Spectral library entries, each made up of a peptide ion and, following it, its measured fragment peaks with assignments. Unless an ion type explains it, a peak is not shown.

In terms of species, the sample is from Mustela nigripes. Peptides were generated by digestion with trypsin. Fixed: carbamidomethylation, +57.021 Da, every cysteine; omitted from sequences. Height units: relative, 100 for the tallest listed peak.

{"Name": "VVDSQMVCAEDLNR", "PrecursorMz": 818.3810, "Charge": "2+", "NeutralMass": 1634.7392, "mass_to_charge": [1437.6077,1322.5760,1107.5094,976.4630,877.3876,717.3586,646.3209,402.2479,331.1279,314.1722,260.1077,216.0981,199.1455,175.1185,171.1496], "RelativeIntensity": [21,21,50,73,100,35,19,40,33,24,16,19,60,35,89], "annotation": ["y12+","y11+","y9+","y8+","y7+","y6+","y5+","y3+","int. DSQ","b3+","int. QM","int. SQ","b2+","y1+","a2+"]}
Conf.: 90%

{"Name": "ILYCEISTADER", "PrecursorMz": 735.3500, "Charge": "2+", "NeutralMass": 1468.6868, "mass_to_charge": [1356.6144,1243.5221,1080.4607,920.4313,902.4257,791.3866,678.3043,661.2915,622.2688,591.2723,566.2275,540.7360,490.2220,453.1451,437.1865,419.1825,403.1633,390.2387,324.1007,304.1617,296.1079,290.0817,277.1537,262.0848,249.1582,227.1754,199.1808,175.1197], "RelativeIntensity": [12,100,97,82,9,72,90,8,6,17,12,10,5,22,6,6,13,7,23,80,8,20,5,6,10,55,70,16], "annotation": ["y11+","y10+","y9+","y8+","y8-H2O+","y7+","y6+","b5-H2O+","y10++","y5+","int. LYCE","y9++","y4+","int. YCE","int. LYC","y3+","int. CEI","b3+","int. YC","y2+","int. YC-CO","int. CE","int. LY","int. CE-CO","int. LY-CO","b2+","a2+","y1+"]}
Conf.: 99%

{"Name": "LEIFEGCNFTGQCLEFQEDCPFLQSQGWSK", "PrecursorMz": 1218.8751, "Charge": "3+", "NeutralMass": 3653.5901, "mass_to_charge": [1856.8507,1581.7007,1563.7114,1452.6567,1319.6221,1177.5973,1160.5702,1110.4924,1080.5436,933.4858,820.3931,803.3745,692.3363,605.3069,589.2983,477.2464,403.1616,356.2186,243.1332,234.1453,215.1385], "RelativeIntensity": [24,31,16,38,16,100,22,23,16,51,58,24,93,19,30,50,20,22,60,43,26], "annotation": ["y15+","y13+","y13-H2O+","y12+","y11-H2O+","y10+","y10-NH3+","b9+","y9+","y8+","y7+","y7-NH3+","y6+","y5+","y10++","y4+","int. CLE","b3+","b2+","y2+","a2+"]}
Conf.: 99%

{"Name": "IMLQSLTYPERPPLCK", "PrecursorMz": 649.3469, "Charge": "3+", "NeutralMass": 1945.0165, "mass_to_charge": [1460.7573,1443.7229,1373.7306,1260.6400,1159.5924,996.5285,979.5084,916.9776,899.4781,851.4492,794.9113,786.4037,785.9042,730.8818,721.8719,687.3647,630.8226,614.3317,580.2994,498.7674,383.2041,373.1901,358.2144,329.1824,311.1716,307.1432,302.1714,284.1600,245.1319,242.1498,217.1371,216.0978,215.1392,211.1447,201.1235,198.0879,197.1289,188.1029,187.1446,183.1497,173.1287], "RelativeIntensity": [18,2,8,34,29,100,4,2,5,8,6,12,6,17,3,5,10,15,12,21,3,3,3,11,9,10,9,9,41,17,83,7,2,2,8,5,4,2,3,2,10], "annotation": ["y12+","y12-NH3+","y11+","y10+","y9+","y8+","y8-NH3+","y15++","y7+","y14++","y13++","y13-NH3++","y13-H2O++","y12++","y12-H2O++","y11++","y10++","y5+","y9++","y8++","int. PER","int. MLQ","b3+","int. LQS","int. LQS-H2O","y2+","int. SLT","int. SLT-H2O","b2+","int. LQ","a2+","int. QS","int. LT","int. PL","int. SL","int. QS-H2O","int. LT-H2O","int. QS-CO","int. LT-CO","int. PL-CO","int. SL-CO"]}
Conf.: 99%